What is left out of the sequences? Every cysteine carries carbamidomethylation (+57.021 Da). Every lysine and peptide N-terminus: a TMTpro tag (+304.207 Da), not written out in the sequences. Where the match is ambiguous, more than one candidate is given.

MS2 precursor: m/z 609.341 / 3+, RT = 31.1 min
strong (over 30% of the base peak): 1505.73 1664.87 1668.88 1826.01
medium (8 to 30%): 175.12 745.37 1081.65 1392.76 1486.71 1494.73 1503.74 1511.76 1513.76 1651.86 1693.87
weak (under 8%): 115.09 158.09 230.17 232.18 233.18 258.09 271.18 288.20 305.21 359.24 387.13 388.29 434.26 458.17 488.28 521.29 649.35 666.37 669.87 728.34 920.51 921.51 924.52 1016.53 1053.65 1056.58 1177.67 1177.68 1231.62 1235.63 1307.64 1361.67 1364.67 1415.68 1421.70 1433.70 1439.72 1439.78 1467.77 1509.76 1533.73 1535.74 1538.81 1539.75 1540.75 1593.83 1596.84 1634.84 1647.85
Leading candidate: ESQKPCEALR
ID confidence: almost certain, 99%
Close rivals: none
Matched intensity: 30%
Backbone bonds with an ion: 8 of 9
Organism: Rattus norvegicus
Observed mass: 1825.001 Da
Peak assignments:
mz,ion
158.09,y1-NH3
175.12,y1
271.18,y2-NH3
288.20,y2
305.21,cleaved tag
359.24,y3
434.26,b1
488.28,y4
521.29,b2
649.35,b3
669.87,b6^2+
728.34,y6-NH3
745.37,y6
1053.65,a4
1081.65,b4
1177.67,y7
1392.76,y9
1439.78,a7
1467.77,b7
1538.81,b8
1826.01,precursor

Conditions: Sample from Rattus norvegicus. Sample conditions: material: hippocampus; time: aged (70 weeks old at start); tmt mix: ethanol gavage and water gavage rats; fraction: 23. Enzymatic digestion was performed using trypsin. Analysis was carried out on Q Exactive HF.